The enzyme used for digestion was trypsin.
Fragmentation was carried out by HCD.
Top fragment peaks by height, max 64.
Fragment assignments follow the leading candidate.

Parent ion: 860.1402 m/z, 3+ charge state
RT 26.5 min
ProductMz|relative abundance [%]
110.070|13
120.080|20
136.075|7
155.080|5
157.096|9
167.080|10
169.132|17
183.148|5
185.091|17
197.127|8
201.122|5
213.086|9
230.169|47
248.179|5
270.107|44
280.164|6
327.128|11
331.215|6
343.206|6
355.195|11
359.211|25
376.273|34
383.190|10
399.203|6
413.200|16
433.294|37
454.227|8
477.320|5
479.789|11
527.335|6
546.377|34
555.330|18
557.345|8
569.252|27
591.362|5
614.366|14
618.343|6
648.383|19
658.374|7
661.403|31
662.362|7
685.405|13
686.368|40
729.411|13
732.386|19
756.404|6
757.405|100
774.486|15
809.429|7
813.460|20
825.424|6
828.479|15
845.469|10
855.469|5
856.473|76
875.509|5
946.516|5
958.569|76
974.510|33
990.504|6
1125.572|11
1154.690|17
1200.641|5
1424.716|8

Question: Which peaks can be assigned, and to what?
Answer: y1 +K[+229.1629] at 376.273, y2 +G at 433.294, y3 +L at 546.377, y4 +D at 661.403, y5 +L at 774.486, y7 +PS at 958.569, y7++ at 479.789, y9 +PV at 1154.690, b1 +[+229.1629]-E at 359.211, b3 +PV at 555.330, b4 +M at 686.368, b5 +A at 757.405, b6 +V at 856.473, b9 +PGD at 1125.572, b12 +LAD at 1424.716, y11-NH3++ at 662.362, a1 at 331.215, a3 at 527.335, a4 at 658.374, a5 at 729.411, a6 at 828.479, int. PG at 155.080, int. PS-CO at 157.096, int. PS-H2O at 167.080, int. PV-CO at 169.132, int. PS at 185.091, int. PV at 197.127, int. SL at 201.122, int. DP at 213.086, int. PGD at 270.107, int. PGDL at 383.190, int. PVMA at 399.203, int. PSLD at 413.200, int. PGDLA at 454.227, int. PGDLAD at 569.252, tag ion at 230.169

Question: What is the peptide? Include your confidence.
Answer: [+229.1629]-EPVMAVPGDLADPVPSLDLGK[+229.1629]
Est. probability: 0.99

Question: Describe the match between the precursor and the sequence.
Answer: Since the calculated m/z is 860.1449, the error works out to -5.5 ppm.

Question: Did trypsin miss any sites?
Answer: No, none.

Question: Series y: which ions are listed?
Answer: y1, y2, y3, y4, y5, y7 and y9.